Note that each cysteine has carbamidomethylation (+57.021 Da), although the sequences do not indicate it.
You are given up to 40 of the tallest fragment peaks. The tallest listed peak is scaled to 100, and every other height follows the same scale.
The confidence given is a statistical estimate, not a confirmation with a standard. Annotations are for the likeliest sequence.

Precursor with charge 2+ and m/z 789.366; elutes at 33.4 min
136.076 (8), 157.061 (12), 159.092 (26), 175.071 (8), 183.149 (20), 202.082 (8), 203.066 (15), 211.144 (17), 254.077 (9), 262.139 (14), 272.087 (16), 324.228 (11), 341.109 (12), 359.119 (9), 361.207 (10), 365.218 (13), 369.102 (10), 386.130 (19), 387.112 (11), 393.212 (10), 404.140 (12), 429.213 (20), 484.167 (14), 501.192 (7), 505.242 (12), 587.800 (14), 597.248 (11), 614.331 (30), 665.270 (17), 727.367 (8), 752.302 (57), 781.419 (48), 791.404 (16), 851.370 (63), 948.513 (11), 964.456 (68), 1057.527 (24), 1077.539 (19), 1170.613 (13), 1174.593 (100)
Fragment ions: 159.09 Imm-W; 175.07 a2; 183.15 int PI-CO; 202.08 int SN; 203.07 b2; 211.14 int PI; 262.14 y2; 272.09 b3-H2O; 324.23 int PII; 386.13 b4-H2O; 387.11 b4-NH3; 404.14 b4; 484.17 b5-NH3; 501.19 b5; 505.24 y4; 587.80 y10^2; 597.25 b6-NH3; 665.27 y5; 727.37 b7; 752.30 y6; 851.37 y7; 964.46 y8; 1077.54 y9; 1174.59 y10
First choice: N[+0.9840]SSNPIIVSCGWDK
How sure: 98%
Chemical formula: C67H104N18O24S
Calculated mass: 1576.7192 Da
Intensity explained: 69%
Bonds covered: 9 of 13
Source protein: Small ribosomal subunit protein RACK1 (RACK1, P63244)
Residues: 159-172
Organism: Homo sapiens
Observed mass: 1576.717 Da

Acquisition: The specimen is from Homo sapiens. Sample details: run type: fraction series; strain: Hep3B; material: cells; health: hepatocellular carcinoma; method: Q Exactive, data-dependent LC-MS/MS; fraction: fraction 3. MS/MS fragmentation: HCD.